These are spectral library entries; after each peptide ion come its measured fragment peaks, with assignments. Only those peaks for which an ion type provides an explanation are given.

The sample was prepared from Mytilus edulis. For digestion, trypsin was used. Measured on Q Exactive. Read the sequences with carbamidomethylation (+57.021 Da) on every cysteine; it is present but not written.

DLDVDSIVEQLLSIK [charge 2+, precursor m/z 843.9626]
129.102=118 "y1-H2O"
147.113=163 "y1"
201.123=862 "a2"
215.103=164 "DV internal"
229.117=510 "b2"
344.146=1000 "b3"
347.228=241 "y3"
460.310=166 "y4"
929.565=239 "y8"
1244.701=223 "y11"
ID confidence: 99%

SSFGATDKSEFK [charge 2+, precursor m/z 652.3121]
101.071=41 "GA-CO internal"
102.055=73 "imm E"
120.081=1000 "imm F"
129.066=59 "GA internal"
129.102=278 "y1-H2O"
130.086=141 "y1-NH3"
147.076=127 "a2"
147.113=250 "y1"
157.060=11 "b2-H2O"
175.071=117 "b2"
177.102=14 "FG-CO internal"
205.097=90 "FG internal"
207.113=102 "SF-CO internal"
217.081=14 "TD internal"
235.107=41 "SF internal"
244.131=47 "DK internal"
276.133=46 "FGA internal"
276.168=23 "y2-H2O"
292.128=17 "SFG internal"
294.180=178 "y2"
304.129=132 "b3-H2O"
322.141=15 "b3"
327.167=16 "TDK-H2O internal"
345.176=16 "TDK internal"
361.152=20 "b4-H2O"
379.160=40 "b4"
423.222=15 "y3"
427.721=12 "y7++"
432.190=14 "b5-H2O"
463.231=39 "y8++"
482.740=22 "y9-H2O++"
491.744=119 "y9++"
510.256=109 "y4"
556.272=43 "y10-H2O++"
565.277=180 "y10++"
599.782=12 "y11-H2O++"
608.793=39 "y11++"
638.351=126 "y5"
643.302=23 "parent-H2O++"
753.377=101 "y6"
854.423=222 "y7"
881.403=13 "b9"
925.463=141 "y8"
982.479=387 "y9"
992.420=19 "b10-H2O"
1010.435=44 "b10"
1129.551=129 "y10"
ID confidence: 99%

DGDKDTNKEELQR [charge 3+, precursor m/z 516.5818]
145.061=124 "a2"
158.092=81 "y1-NH3"
173.055=136 "b2"
175.119=455 "y1"
286.151=144 "y2-NH3"
303.177=174 "y2"
398.165=77 "b4-H2O"
401.723=83 "y6++"
416.177=109 "b4"
416.261=377 "y3"
478.238=111 "y12+++"
493.213=37 "b9-H2O++"
500.754=71 "y8-NH3++"
509.270=68 "y8++"
510.577=72 "parent-H2O+++"
510.903=129 "parent-NH3+++"
513.193=106 "b5-H2O"
527.292=107 "y4-H2O"
531.204=145 "b5"
545.303=989 "y4"
566.785=130 "y9++"
614.239=37 "b6-H2O"
622.318=106 "y10-NH3++"
630.830=65 "y10++"
632.251=82 "b6"
656.335=200 "y5-H2O"
674.345=1000 "y5"
746.293=80 "b7"
802.435=223 "y6"
916.484=38 "y7"
ID confidence: 99%

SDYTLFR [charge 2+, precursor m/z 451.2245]
74.061=33 "imm T"
86.097=1000 "imm L/I"
88.040=22 "imm D"
120.081=339 "imm F"
136.076=603 "imm Y"
158.093=15 "y1-NH3"
175.071=126 "a2"
175.118=146 "y1"
203.066=83 "b2"
305.161=87 "y2-NH3"
322.187=93 "y2"
418.243=17 "y3-NH3"
435.270=143 "y3"
536.318=280 "y4"
699.381=207 "y5"
ID confidence: 99%

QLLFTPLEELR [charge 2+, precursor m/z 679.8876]
101.071=145 "a1"
102.055=60 "imm E"
120.081=786 "imm F"
158.092=46 "y1-NH3"
175.119=266 "y1"
183.148=60 "PL-CO internal"
211.143=45 "PL internal"
214.154=571 "a2"
215.138=49 "LE-CO internal"
224.138=302 "b2-H2O"
225.122=57 "b2-NH3"
242.150=306 "b2"
243.133=65 "LE internal"
249.122=62 "FT internal"
288.204=271 "y2"
337.222=121 "b3-H2O"
338.205=194 "b3-NH3"
340.187=48 "PLE internal"
355.233=203 "b3"
378.717=65 "y6++"
417.243=116 "y3"
469.227=47 "PLEE internal"
582.315=30 "PLEEL internal"
659.369=51 "y5"
670.888=78 "parent-H2O++"
739.390=111 "y6-NH3"
756.424=1000 "y6"
857.473=532 "y7"
986.525=60 "y8-H2O"
1004.539=746 "y8"
1117.621=784 "y9"
1230.700=42 "y10"
ID confidence: 99%